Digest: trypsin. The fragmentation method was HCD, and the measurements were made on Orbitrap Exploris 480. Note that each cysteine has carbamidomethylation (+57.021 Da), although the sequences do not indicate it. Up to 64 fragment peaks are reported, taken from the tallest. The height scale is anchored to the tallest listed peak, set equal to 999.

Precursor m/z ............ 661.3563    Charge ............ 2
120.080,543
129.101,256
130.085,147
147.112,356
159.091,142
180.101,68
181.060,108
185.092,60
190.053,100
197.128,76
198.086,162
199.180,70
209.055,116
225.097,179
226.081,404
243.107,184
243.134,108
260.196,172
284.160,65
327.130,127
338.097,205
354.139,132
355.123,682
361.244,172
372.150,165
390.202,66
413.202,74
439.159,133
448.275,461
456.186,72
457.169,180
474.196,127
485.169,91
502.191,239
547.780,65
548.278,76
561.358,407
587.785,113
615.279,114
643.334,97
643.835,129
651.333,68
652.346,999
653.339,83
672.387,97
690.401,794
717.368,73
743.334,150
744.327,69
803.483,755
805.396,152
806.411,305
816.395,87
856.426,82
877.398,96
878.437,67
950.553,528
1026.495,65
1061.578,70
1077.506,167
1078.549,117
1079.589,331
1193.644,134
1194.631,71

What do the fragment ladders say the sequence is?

A neutral mass of 1320.698 Da follows from the precursor at m/z 661.3563 with charge 2+.

Reading from the C-terminal end, the y series starts at water plus a proton (19.018):
y1 147.112: +128.094 = K
y2 260.196: +113.084 = L/I
y3 361.244: +101.048 = T
y4 448.275: +87.031 = S
y5 561.358: +113.083 = L/I
y6 690.401: +129.043 = E
y7 803.483: +113.082 = L/I
y8 950.553: +147.070 = F
y9 1079.589: +129.036 = E
y10 1193.644: +114.055 = N
Subtracting the last y ion from MH+: 128.06 = Q

b series, N-terminal end first, starting from the mass of a proton (1.007):
b2 243.107: +242.100 = a mass that would fit N + Q
b3 372.150: +129.043 = E

The peptide comes out as QNEFLEISTLK, calculated mass 1320.693 Da. The masses do not tell L from I, so that choice is not read from the ladders.

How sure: confident
Peak identities: y(1) 147.112 | y(2) 260.196 | y(3) 361.244 | y(4) 448.275 | y(5) 561.358 | y(6) 690.401 | y(7) 803.483 | y(8) 950.553 | y(9) 1079.589 | y(10) 1193.644 | b(2) 243.107 | b(3) 372.150 | y(1)-H2O 129.101 | y(1)-NH3 130.085 | y(6)-H2O 672.387 | y(9)-H2O 1061.578 | b(2)-H2O 225.097 | b(2)-NH3 226.081 | b(3)-H2O 354.139 | b(3)-NH3 355.123 | b(4)-NH3 502.191 | b(5)-NH3 615.279 | b(6)-H2O 743.334 | prec-H2O 2+ 652.346 | int. LE 243.134 | int. EFL 390.202 | F immonium 120.080